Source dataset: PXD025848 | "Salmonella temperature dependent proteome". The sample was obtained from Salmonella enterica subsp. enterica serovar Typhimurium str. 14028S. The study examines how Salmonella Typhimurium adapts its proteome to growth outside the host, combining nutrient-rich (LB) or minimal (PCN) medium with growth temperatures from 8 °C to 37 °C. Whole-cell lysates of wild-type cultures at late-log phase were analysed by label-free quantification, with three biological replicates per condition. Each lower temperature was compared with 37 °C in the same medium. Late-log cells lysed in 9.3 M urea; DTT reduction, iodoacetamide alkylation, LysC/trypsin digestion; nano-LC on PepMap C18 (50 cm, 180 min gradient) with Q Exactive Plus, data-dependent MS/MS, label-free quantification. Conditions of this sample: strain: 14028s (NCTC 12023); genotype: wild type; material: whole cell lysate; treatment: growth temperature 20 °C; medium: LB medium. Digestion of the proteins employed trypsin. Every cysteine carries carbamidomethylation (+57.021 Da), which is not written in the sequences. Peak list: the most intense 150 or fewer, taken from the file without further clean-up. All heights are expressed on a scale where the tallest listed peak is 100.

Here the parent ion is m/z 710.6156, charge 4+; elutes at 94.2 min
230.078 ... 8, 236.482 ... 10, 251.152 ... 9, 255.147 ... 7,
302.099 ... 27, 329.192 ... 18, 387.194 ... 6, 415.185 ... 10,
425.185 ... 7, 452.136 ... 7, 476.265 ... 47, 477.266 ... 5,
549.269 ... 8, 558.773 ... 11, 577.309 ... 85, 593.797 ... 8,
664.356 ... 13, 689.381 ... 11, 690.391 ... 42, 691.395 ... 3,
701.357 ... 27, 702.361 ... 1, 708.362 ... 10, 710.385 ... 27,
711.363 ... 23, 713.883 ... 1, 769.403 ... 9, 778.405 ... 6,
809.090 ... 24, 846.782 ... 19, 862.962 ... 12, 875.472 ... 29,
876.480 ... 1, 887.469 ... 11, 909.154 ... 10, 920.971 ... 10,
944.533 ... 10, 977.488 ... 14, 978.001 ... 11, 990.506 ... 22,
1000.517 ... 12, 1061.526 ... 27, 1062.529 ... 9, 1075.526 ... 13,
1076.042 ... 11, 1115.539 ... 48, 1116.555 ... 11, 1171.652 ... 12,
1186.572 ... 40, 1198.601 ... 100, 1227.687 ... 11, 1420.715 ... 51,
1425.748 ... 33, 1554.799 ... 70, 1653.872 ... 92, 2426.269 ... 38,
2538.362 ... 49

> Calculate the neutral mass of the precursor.
M = (m/z − 1.00728) × 4 = 2838.433 Da.

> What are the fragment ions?
230.08 -> internal ND, 255.15 -> y2-NH3, 302.10 -> b3, 329.19 -> y3, 387.19 -> b7 2+, 415.19 -> b4, 476.27 -> y4, 477.27 -> y4 13C, 549.27 -> b10-H2O 2+, 577.31 -> y5, 593.80 -> b11 2+, 690.39 -> y6, 691.40 -> y6 13C, 769.40 -> y14-NH3 2+, 809.09 -> y22 3+, 846.78 -> y23 3+, 862.96 -> y16 2+, 875.47 -> y8, 876.48 -> y8 13C, 977.49 -> y18 2+, 990.51 -> y9, 1000.52 -> b9, 1061.53 -> y10, 1062.53 -> y10 13C, 1075.53 -> b20 2+, 1076.04 -> y20-NH3 2+, 1115.54 -> b10, 1186.57 -> b11, 1198.60 -> y11, 1425.75 -> y13, 1554.80 -> y14, 1653.87 -> y15, 2538.36 -> y23

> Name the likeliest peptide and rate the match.
N(deam)GELTRTLNDAVEVKHADNALTFGPR 90%

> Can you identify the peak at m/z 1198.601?
You are looking at y11 at m/z 1198.601, which corresponds to the last 11 residues (HADNALTFGPR), charge 1+.

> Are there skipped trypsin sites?
The chain stayed uncut after R6 and K15, which makes 2.

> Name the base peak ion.
The identity of the m/z 1198.601 peak is y11: the last 11 residues (HADNALTFGPR), charge 1+.

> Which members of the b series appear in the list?
b3, b4, b7, b9, b10, b11 and b20.